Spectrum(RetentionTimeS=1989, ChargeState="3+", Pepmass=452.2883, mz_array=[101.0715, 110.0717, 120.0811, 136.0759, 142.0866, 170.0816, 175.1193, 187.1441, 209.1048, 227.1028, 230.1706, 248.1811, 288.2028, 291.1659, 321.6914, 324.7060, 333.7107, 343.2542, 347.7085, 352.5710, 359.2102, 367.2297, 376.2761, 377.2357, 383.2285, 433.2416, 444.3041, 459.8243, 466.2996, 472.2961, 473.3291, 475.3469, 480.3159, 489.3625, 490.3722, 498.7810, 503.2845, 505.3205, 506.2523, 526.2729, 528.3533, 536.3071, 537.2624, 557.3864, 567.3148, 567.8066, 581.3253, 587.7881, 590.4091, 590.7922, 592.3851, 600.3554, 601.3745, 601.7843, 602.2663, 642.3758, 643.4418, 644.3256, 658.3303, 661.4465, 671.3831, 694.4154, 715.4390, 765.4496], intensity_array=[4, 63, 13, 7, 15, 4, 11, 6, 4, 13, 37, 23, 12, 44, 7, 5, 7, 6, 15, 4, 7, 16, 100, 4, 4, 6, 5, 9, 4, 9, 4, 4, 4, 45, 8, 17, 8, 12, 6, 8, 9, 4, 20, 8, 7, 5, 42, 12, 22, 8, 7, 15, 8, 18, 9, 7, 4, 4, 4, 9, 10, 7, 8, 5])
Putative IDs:
1) [TMT6plex]-LVDHATLK[TMT6plex]	near certain
Modifications: a TMT 6/10/11-plex tag on the N-terminus and a TMT 6/10/11-plex tag on K8
Theoretical neutral mass: 1353.8386 Da
Precursor mass error: +3.3 ppm
Explained intensity: 38%
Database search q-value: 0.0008
Protein match: Tumor necrosis factor receptor superfamily, member 22 (Tnfrsf22, A0A8I6GM86)
Taxon: Rattus norvegicus
Order not shown by the fragments: V2-H4
Peak assignments:
  110.0717 H immonium
  230.1706 whole tag
  343.2542 b1
  347.7085 b4++
  376.2761 y1
  383.2285 b5++
  489.3625 y2
  590.4091 y3
  643.4418 y4-H2O
  661.4465 y4
  694.4154 b4
  765.4496 b5

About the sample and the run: The material is from Rattus norvegicus. Sample conditions: material: adenohypophysis; multiplexed conditions: negative control and GnRH (gonadorelin) treated. Proteins were proteolysed with trypsin. Acquired on Q Exactive HF with HCD.